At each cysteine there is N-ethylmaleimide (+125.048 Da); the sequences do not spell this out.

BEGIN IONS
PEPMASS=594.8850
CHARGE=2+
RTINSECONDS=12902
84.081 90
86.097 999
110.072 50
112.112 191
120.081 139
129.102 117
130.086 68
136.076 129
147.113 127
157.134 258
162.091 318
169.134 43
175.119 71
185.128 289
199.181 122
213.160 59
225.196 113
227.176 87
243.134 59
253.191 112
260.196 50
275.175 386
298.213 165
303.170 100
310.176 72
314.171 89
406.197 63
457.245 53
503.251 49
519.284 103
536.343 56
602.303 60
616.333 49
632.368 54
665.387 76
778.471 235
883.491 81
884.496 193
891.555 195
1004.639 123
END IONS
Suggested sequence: ALILLEYLIK [99%]
Error: +2.1 ppm | Share of listed intensity explained: 60% | Residues the ladder does not order: A1-L2, Y7-L8
Ions assigned: 147.11 (y1), 260.20 (y2), 536.34 (y4), 665.39 (y5), 778.47 (y6), 891.56 (y7), 1004.64 (y8), 185.13 (b2), 298.21 (b3), 129.10 (y1-H2O), 130.09 (y1-NH3), 157.13 (a2), 199.18 (LI-CO internal), 227.18 (LI internal), 243.13 (LE internal), 406.20 (LEY internal), 519.28 (LLEY internal), 84.08 (Imm-K-NH3), 86.10 (Imm-L/I), 136.08 (Imm-Y)

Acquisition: Species: Drosophila melanogaster. Sample details: strain: S2R+; material: cells; genotype: control knockdown (lacZ dsRNA). Enzymatic digestion was performed using trypsin. Peptides were fragmented with HCD and the spectra were recorded on Q Exactive Plus.